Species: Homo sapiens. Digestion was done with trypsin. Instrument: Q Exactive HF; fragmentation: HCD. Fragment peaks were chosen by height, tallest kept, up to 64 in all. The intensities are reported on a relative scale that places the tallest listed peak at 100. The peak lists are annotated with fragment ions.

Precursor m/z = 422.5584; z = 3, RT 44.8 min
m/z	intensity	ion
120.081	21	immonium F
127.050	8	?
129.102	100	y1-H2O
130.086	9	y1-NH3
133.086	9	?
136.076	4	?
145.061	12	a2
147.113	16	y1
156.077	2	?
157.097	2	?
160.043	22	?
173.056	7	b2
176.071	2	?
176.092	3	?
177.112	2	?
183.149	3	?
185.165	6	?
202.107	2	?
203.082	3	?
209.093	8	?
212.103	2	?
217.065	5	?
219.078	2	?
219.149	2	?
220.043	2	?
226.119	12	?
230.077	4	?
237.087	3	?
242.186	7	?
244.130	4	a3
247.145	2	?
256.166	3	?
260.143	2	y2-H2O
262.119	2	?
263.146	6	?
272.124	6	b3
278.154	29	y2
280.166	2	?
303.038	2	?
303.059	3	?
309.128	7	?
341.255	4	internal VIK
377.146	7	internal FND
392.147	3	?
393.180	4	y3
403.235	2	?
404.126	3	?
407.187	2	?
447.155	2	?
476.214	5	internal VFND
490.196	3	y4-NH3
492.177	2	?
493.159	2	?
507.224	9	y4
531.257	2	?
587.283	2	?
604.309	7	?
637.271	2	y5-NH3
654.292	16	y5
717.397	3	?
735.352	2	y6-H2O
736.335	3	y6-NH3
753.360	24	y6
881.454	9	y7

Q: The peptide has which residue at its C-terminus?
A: K (lysine).

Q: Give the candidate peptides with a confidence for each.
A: {"DGVIKVFNDMK": "near certain"}

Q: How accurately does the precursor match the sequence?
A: With a calculated m/z of 422.5568, the error comes to +3.8 ppm.

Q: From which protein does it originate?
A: Cofilin-1 (CFL1, P23528), residues 9 to 19.

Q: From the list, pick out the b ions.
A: b2 and b3.

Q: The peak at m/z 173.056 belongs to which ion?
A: Peak at m/z 173.056, assigned b2: the first 2 residues (DG), charge 1+.